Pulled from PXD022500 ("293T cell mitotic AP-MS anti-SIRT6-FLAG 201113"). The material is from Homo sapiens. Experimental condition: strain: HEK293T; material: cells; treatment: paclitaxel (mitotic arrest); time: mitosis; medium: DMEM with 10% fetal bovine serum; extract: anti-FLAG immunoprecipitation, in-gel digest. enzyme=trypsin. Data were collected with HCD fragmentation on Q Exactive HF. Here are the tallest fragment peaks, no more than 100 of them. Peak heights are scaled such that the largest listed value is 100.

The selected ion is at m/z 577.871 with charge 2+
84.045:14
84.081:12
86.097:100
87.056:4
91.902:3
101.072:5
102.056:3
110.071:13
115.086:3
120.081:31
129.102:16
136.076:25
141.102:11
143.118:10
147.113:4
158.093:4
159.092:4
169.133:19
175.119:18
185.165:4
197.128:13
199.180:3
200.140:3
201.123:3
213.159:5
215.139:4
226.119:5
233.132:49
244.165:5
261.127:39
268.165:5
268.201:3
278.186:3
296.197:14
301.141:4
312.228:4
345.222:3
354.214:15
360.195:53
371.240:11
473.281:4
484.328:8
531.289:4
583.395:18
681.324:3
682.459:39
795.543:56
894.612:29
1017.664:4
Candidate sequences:
  M(ox)LVIVVLPVR - secure, 99%
Chemical formula: C54H99N13O12S
Calculated monoisotopic mass: 1153.7257 Da
Explained intensity: 68%
Cleavages seen: 7 of 9
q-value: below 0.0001
Protein: E3 ubiquitin-protein ligase MYCBP2 (MYCBP2, O75592)
Protein positions: 1665-1674
Species: Homo sapiens
Peak identities: 86.097 Imm-L/I | 158.093 y1-NH3 | 175.119 y1 | 185.165 int LV-CO | 197.128 b2-CH4SO | 213.159 int LV | 233.132 a2 | 261.127 b2 | 296.197 b3-CH4SO | 312.228 int VIV | 354.214 y3-NH3 | 360.195 b3 | 371.240 y3 | 473.281 b4 | 484.328 y4 | 583.395 y5 | 682.459 y6 | 795.543 y7 | 894.612 y8